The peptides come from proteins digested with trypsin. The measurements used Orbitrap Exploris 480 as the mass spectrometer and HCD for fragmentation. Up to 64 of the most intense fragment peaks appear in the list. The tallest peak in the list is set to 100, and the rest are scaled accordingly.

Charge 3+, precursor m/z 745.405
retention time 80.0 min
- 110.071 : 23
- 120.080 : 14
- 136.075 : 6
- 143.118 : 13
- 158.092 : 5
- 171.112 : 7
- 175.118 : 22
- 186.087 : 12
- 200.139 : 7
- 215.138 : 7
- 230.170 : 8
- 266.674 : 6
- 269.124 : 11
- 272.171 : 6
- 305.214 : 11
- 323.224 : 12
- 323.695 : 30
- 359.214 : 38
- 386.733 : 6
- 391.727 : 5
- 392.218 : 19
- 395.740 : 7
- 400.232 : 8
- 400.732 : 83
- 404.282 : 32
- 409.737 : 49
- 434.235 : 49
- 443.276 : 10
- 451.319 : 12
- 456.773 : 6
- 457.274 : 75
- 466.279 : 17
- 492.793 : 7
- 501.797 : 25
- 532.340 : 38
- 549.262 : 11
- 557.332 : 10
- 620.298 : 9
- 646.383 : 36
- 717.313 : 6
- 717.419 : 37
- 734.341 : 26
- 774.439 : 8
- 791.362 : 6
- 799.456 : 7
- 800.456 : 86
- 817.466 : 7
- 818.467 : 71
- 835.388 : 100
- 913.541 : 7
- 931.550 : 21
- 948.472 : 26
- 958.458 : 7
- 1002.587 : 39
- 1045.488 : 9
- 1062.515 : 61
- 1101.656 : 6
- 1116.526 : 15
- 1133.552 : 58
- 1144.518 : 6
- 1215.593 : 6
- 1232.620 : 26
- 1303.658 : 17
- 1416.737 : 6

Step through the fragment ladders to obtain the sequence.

The precursor at m/z 745.405, charge 3+, has a neutral mass of 2233.193 Da.

y ions read from the C-terminal end; the starting point is water plus a proton (19.018):
y1 175.118: +156.100 = R
y(n) 434.235: +259.117 = a gap consistent with C(+57.02) + V, or M + Q
y(n) 549.262: +115.027 = D
y(n) 620.298: +71.036 = A
y(n) 734.341: +114.043 = N
y(n) 835.388: +101.047 = T
y(n) 948.472: +113.084 = L/I
y(n) 1062.515: +114.043 = N
y(n) 1133.552: +71.037 = A
y(n) 1232.620: +99.068 = V
y(n) 1303.658: +71.038 = A
y(n) 1416.737: +113.079 = L/I
From the last y ion to the whole peptide (MH+): 817.46 = a gap of unknown composition

For the b series, read from the N-terminus and start from a proton (1.007):
b1 404.282: +403.275 = V with the terminal +304.21
b2 532.340: +128.058 = Q
b3 646.383: +114.043 = N
b4 717.419: +71.036 = A
b5 818.467: +101.048 = T
b6 931.550: +113.083 = L/I
b7 1002.587: +71.037 = A
b8 1101.656: +99.069 = V

Sequence with mass gaps: [TMTpro]-VQNATLAVANLTNAD[259.117 Da]R. L = Leu or Ile.

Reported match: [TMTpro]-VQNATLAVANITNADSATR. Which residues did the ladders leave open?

259.117 Da is SAT, whose residues add up to 259.117.
Peptide mass: 2233.199 Da (calculated).

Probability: 0.99
Fragment matches:
  175.118 y1
  434.235 y4
  549.262 y5
  620.298 y6
  734.341 y7
  835.388 y8
  948.472 y9
  1062.515 y10
  1133.552 y11
  1232.620 y12
  1303.658 y13
  1416.737 y14
  404.282 b1
  532.340 b2
  646.383 b3
  717.419 b4
  818.467 b5
  931.550 b6
  1002.587 b7
  1101.656 b8
  158.092 y1-NH3
  717.313 y7-NH3
  1045.488 y10-NH3
  1116.526 y11-NH3
  1215.593 y12-NH3
  800.456 b5-H2O
  913.541 b6-H2O
  143.118 int. AV-CO
  171.112 int. AV
  186.087 int. NA
  215.138 int. TL
  305.214 tag ion